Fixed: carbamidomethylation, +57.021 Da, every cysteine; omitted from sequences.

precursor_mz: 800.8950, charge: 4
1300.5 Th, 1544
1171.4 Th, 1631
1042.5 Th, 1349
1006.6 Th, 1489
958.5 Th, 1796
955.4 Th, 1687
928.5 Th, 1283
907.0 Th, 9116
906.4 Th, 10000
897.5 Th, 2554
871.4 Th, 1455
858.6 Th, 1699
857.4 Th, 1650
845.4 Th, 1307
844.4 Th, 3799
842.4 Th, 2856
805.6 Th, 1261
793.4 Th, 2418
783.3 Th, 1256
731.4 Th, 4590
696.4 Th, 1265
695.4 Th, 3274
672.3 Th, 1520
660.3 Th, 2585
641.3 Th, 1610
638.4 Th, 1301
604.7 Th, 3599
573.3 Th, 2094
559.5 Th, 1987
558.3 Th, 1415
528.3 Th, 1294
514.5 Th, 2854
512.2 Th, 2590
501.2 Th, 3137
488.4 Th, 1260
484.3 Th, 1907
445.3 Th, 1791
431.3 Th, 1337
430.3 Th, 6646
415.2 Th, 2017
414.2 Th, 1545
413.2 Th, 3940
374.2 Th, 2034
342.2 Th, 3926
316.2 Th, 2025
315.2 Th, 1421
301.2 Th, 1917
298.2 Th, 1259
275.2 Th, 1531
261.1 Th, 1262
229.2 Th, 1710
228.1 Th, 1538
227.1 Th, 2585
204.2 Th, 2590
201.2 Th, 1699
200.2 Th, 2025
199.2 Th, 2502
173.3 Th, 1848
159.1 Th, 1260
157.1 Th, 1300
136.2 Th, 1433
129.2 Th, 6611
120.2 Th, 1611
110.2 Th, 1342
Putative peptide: SAKPYLALNCASIPEDAVESELFGHAPEGK (confidence 0.99)
Mods: only the fixed ones | Calculated mass: 3199.5496 Da | Bonds covered: 16 of 29 | Precursor neutral mass: 3199.551 Da | Residues whose order the peaks leave open: S1-A2, K3-L6, A11-I13, P14-E15, D16-V18, E19-E21, P27-E28, G29-K30
Peak annotations: immonium H 110.2, immonium F 120.2, y1-H2O 129.2, immonium Y 136.2, b2 159.1, y2 204.2, y3-H2O 315.2, y4-NH3 413.2, y4-NH3 13C 414.2, y4 430.3, y4 13C 431.3, y5 501.2, y17^3+ 604.7, y6 638.4, b6 660.3, y7 695.4, y7 13C 696.4, b7 731.4, y15^2+ 793.4, y8 842.4, b8 844.4, b8 13C 845.4, y17-H2O^2+ 897.5, y17^2+ 906.4, y9 955.4, b9 958.5, y19^2+ or b19-H2O^2+ 1006.6, y20^2+ 1042.5, y12 1300.5

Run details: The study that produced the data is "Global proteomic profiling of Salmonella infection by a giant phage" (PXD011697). The sample under study is from Salmonella phage SPN3US. Experimental condition: material: cells; medium: M9CA medium with glucose. The peptides come from proteins digested with trypsin. What were the spectra measured on? Orbitrap Fusion Lumos. MS2 resolution: low (0.5 m/z tolerance).